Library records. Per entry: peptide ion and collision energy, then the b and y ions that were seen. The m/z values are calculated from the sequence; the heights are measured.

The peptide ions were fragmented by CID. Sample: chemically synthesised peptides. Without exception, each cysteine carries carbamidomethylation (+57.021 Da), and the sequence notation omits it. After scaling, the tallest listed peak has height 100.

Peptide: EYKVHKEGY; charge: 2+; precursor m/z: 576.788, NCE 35
512.267   100.0% (y(8)++)
633.299   66.7% (y(5))
732.367   44.4% (y(6))
430.735   33.3% (y(7)++)
496.240   33.3% (y(4))
520.277   33.3% (b(4))
457.740   11.1% (b(7)++)
486.251   11.1% (b(8)++)

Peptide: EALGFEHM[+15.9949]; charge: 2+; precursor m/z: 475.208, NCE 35
375.168   100.0% (y(6)++)
636.245   94.0% (y(5))
432.155   83.0% (y(3))
579.223   43.0% (y(4))
784.362   25.0% (b(7))
166.053   18.0% (y(1))
749.329   17.0% (y(6))
303.112   15.0% (y(2))
201.087   10.0% (b(2))
410.687   7.0% (y(7)++)
314.171   5.0% (b(3))
318.626   4.0% (y(5)++)
371.193   4.0% (b(4))
392.685   4.0% (b(7)++)
518.261   4.0% (b(5))
647.304   2.0% (b(6))
290.115   1.0% (y(4)++)

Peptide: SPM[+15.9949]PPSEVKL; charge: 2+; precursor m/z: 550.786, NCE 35
769.445   100.0% (y(7))
458.744   77.0% (y(8)++)
841.376   44.0% (b(8))
507.270   27.0% (y(9)++)
359.265   21.0% (y(3))
485.239   21.0% (b(9)++)
742.308   20.0% (b(7))
260.197   15.0% (y(2))
672.393   13.0% (y(6))
916.481   12.0% (y(8))
332.127   6.0% (b(3))
336.700   4.0% (y(6)++)
969.471   4.0% (b(9))
185.092   3.0% (b(2))
385.226   3.0% (y(7)++)
429.180   2.0% (b(4))
488.308   1.0% (y(4))
575.340   1.0% (y(5))

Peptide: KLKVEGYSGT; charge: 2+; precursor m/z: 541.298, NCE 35
818.477   100.0% (b(7))
481.769   72.0% (b(9)++)
953.494   62.0% (y(9))
840.410   48.0% (y(8))
598.392   44.0% (b(5))
905.509   40.0% (b(8))
962.531   29.0% (b(9))
712.315   25.0% (y(7))
613.246   22.0% (y(6))
469.350   21.0% (b(4))
453.258   19.0% (b(8)++)
370.281   17.0% (b(3))
242.186   16.0% (b(2))
655.414   16.0% (b(6))
484.204   15.0% (y(5))
409.742   10.0% (b(7)++)
427.182   8.0% (y(4))
264.119   6.0% (y(3))
177.087   5.0% (y(2))
477.251   5.0% (y(9)++)
420.709   2.0% (y(8)++)

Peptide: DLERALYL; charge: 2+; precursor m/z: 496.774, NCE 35
698.383   100.0% (b(6))
295.165   75.0% (y(2))
431.227   67.0% (b(7)++)
861.446   58.0% (b(7))
764.430   14.0% (y(6))
479.286   7.0% (y(4))
229.118   5.0% (b(2))
408.249   5.0% (y(3))
585.299   5.0% (b(5))
635.388   5.0% (y(5))
514.262   4.0% (b(4))
349.695   2.0% (b(6)++)
358.161   2.0% (b(3))
439.261   2.0% (y(7)++)

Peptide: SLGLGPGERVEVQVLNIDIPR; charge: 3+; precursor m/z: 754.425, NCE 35
946.023   100.0% (y(17)++)
917.513   76.0% (y(16)++)
939.562   75.0% (y(8))
995.552   64.0% (b(19)++)
711.367   62.0% (b(8))
840.494   56.0% (y(7))
727.410   55.0% (y(6))
881.497   38.0% (b(17)++)
500.283   33.0% (y(4))
1031.076   33.0% (y(19)++)
385.256   25.0% (y(3))
824.954   22.0% (b(16)++)
661.857   21.0% (b(13)++)
272.172   19.0% (y(2))
613.367   16.0% (y(5))
767.933   12.0% (b(15)++)
697.904   11.0% (y(12)++)
1067.621   9.0% (y(9))
1095.579   8.0% (b(11))
1194.648   8.0% (b(12))
597.828   7.0% (b(12)++)
428.250   6.0% (b(5))
583.848   6.0% (y(10)++)
258.145   5.0% (b(3))
371.229   5.0% (b(4))
775.954   5.0% (y(13)++)
966.537   5.0% (b(10))
867.468   4.0% (b(9))
1002.565   4.0% (y(18)++)
525.303   3.0% (b(6))
534.314   3.0% (y(9)++)
548.293   3.0% (b(11)++)
1166.689   3.0% (y(10))
1322.706   3.0% (b(13))
364.208   2.0% (y(6)++)
420.751   2.0% (y(7)++)
483.772   2.0% (b(10)++)
648.370   2.0% (y(11)++)
868.986   2.0% (y(15)++)
1421.775   2.0% (b(14))
1044.078   1.0% (b(20)++)
1534.859   1.0% (b(15))

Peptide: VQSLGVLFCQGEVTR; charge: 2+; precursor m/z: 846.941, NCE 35
1109.541   100.0% (y(9))
996.457   95.0% (y(8))
1265.631   41.0% (y(11))
733.377   33.0% (y(13)++)
1465.747   25.0% (y(13))
561.299   22.0% (y(5))
689.358   20.0% (y(6))
1208.609   14.0% (y(10))
697.424   13.0% (b(7))
375.235   12.0% (y(3))
584.340   10.0% (b(6))
1132.582   9.0% (b(10))
1378.715   9.0% (y(12))
1417.714   9.0% (b(13))
1318.646   8.0% (b(12))
504.278   7.0% (y(4))
1004.523   7.0% (b(9))
276.167   5.0% (y(2))
797.406   5.0% (y(14)++)
1189.603   5.0% (b(11))
315.166   4.0% (b(3))
633.319   4.0% (y(11)++)
1518.762   4.0% (b(14))
428.250   2.0% (b(4))
485.272   2.0% (b(5))
604.808   1.0% (y(10)++)
849.388   1.0% (y(7))

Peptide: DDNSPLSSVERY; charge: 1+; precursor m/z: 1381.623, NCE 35
1151.569   100.0% (y(10))
1266.596   36.0% (y(11))
1200.549   11.0% (b(11))
950.494   10.0% (y(8))
1037.526   9.0% (y(9))
740.357   4.0% (y(6))
653.325   3.0% (y(5))
853.441   3.0% (y(7))
432.136   2.0% (b(4))
467.225   2.0% (y(3))
566.293   2.0% (y(4))
915.405   2.0% (b(9))
642.273   1.0% (b(6))
816.337   1.0% (b(8))
1044.448   1.0% (b(10))

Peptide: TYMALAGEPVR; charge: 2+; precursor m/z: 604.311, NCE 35
557.304   100.0% (y(5))
628.341   60.6% (y(6))
651.317   54.5% (b(6))
371.240   37.9% (y(3))
837.381   34.8% (b(8))
500.283   30.3% (y(4))
580.280   28.8% (b(5))
741.425   22.7% (y(7))
943.503   22.7% (y(9))
812.462   19.7% (y(8))
472.255   18.2% (y(9)++)
467.196   15.1% (b(4))
708.339   15.1% (b(7))
934.434   13.6% (b(9))
396.159   10.6% (b(3))
1033.502   10.6% (b(10))
265.118   9.1% (b(2))
274.187   6.1% (y(2))
553.787   4.5% (y(10)++)
175.119   1.5% (y(1))

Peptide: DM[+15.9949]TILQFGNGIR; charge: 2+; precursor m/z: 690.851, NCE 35
904.500   100.0% (y(8))
663.357   64.0% (y(6))
791.416   50.0% (y(7))
459.267   41.0% (y(4))
516.289   34.0% (y(5))
590.285   25.0% (b(5))
288.203   18.0% (y(2))
477.201   18.0% (b(4))
865.412   18.0% (b(7))
718.344   16.0% (b(6))
1017.584   15.0% (y(9))
1206.582   15.0% (b(11))
1118.632   14.0% (y(10))
922.434   10.0% (b(8))
633.337   9.0% (y(11)++)
263.070   8.0% (b(2))
345.224   8.0% (y(3))
1036.477   8.0% (b(9))
1093.498   8.0% (b(10))
364.117   7.0% (b(3))
559.819   5.0% (y(10)++)
509.296   3.0% (y(9)++)

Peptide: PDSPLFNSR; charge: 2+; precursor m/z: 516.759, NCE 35
733.399   100.0% (y(6))
820.431   88.0% (y(7))
300.119   48.9% (b(3))
213.087   45.7% (b(2))
523.262   41.3% (y(4))
410.719   35.9% (y(7)++)
376.194   18.5% (y(3))
935.458   18.5% (y(8))
636.346   17.4% (y(5))
367.203   15.2% (y(6)++)
262.151   7.6% (y(2))
657.324   6.5% (b(6))
510.256   5.4% (b(5))
175.119   2.2% (y(1))
397.172   2.2% (b(4))
771.367   2.2% (b(7))
318.677   1.1% (y(5)++)

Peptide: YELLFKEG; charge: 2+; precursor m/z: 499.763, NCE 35
706.413   100.0% (y(6))
293.113   73.0% (b(2))
480.245   46.0% (y(4))
593.329   40.0% (y(5))
406.197   33.0% (b(3))
462.247   18.0% (b(7)++)
333.177   13.0% (y(3))
519.281   12.0% (b(4))
666.350   12.0% (b(5))
794.445   10.0% (b(6))
205.082   5.0% (y(2))
835.456   3.0% (y(7))
353.710   2.0% (y(6)++)
397.726   1.0% (b(6)++)
923.487   1.0% (b(7))

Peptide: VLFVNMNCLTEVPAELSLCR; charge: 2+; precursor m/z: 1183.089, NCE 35
945.482   100.0% (y(8))
1420.696   29.0% (b(12))
1044.551   24.0% (y(9))
1274.641   9.0% (y(11))
1321.628   9.0% (b(11))
535.266   5.0% (y(4))
1173.593   5.0% (y(10))
648.350   4.0% (y(5))
1387.725   4.0% (y(12))
1661.799   4.0% (y(14))
1091.538   3.0% (b(9))
1547.756   3.0% (y(13))
777.392   2.0% (y(6))
848.429   2.0% (y(7))
1077.013   2.0% (y(18)++)
1830.913   2.0% (b(16))
1906.882   2.0% (y(16))
953.945   1.0% (y(16)++)
1792.839   1.0% (y(15))